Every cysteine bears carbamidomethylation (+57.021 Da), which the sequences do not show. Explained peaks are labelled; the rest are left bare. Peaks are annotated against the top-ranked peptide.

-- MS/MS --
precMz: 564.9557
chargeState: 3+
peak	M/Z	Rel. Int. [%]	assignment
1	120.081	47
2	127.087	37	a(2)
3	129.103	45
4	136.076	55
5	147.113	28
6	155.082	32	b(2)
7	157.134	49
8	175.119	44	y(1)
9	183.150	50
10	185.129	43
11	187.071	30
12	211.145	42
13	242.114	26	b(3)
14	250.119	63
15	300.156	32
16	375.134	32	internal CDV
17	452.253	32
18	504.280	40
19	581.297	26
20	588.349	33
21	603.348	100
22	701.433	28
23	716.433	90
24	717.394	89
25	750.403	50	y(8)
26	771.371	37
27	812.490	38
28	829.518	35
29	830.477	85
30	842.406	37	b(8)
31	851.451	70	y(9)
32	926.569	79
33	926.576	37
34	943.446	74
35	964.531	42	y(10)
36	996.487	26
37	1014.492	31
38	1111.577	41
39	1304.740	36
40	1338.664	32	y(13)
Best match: GPSICDVLTGGAHGVPR (fairly confident, 90%)
Calculated monoisotopic mass: 1691.8413 Da
Precursor mass error: +2.3 ppm
Share of listed intensity explained: 22%
Bond coverage: 7 of 16
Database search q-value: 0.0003
Precursor neutral mass: 1691.845 Da
Residues the ladder does not order: G1-P2, C5-V7, G10-P16

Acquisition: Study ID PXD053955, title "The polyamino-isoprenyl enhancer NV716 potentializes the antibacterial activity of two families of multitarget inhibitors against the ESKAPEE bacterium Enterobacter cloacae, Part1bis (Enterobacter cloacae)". Source species: Enterobacter cloacae. Conditions of this sample: strain: ATCC 23355; material: cell lysate; extract: streptavidin enrichment of click-labelled proteins. Proteolytic enzyme: trypsin. Acquisition instrument: Q Exactive Plus. Fragments with a clear isotope pattern were recalculated as singly charged ions.